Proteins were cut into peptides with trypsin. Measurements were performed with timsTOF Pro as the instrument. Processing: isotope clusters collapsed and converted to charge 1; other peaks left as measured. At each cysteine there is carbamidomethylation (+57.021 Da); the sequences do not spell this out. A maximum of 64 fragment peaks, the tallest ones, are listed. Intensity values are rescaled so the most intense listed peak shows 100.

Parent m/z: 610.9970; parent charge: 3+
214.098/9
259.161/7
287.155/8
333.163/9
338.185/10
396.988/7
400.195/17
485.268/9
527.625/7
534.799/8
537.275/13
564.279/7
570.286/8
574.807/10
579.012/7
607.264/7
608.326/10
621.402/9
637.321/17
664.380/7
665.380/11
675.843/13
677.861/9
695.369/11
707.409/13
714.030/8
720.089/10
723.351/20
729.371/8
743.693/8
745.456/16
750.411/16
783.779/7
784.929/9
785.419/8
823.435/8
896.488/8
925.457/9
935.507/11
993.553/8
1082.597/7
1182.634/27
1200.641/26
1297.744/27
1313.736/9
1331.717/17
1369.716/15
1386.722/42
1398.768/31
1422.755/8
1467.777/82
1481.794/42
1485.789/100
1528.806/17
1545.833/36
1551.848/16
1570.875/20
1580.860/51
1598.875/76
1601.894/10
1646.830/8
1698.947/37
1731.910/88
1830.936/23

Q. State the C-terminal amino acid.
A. Aspartate (D).

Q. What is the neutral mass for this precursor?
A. It is 1829.969 Da, since (m/z − 1.00728) × 3 gives that value.

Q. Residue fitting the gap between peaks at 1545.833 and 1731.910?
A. Observed difference: 186.077. Matching residue: tryptophan (W). Residue mass: 186.079.

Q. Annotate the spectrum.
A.
m/z 1485.789: b13
m/z 1731.910: y15
m/z 1467.777: b13-H2O
m/z 1598.875: b14
m/z 1580.860: b14-H2O
m/z 1545.833: y14
m/z 1398.768: b12
m/z 1570.875: a14
m/z 723.351: b6
m/z 400.195: b3
m/z 1528.806: y14-NH3
m/z 935.507: b8
m/z 574.807: b10²⁺
m/z 570.286: y5
m/z 896.488: y8

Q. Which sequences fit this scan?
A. VWNVHSVLNVLHSLVD (strong)

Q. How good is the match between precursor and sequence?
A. The m/z calculates to 611.0002, so the error is -5.3 ppm.

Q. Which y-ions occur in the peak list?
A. y5, y8, y14 and y15.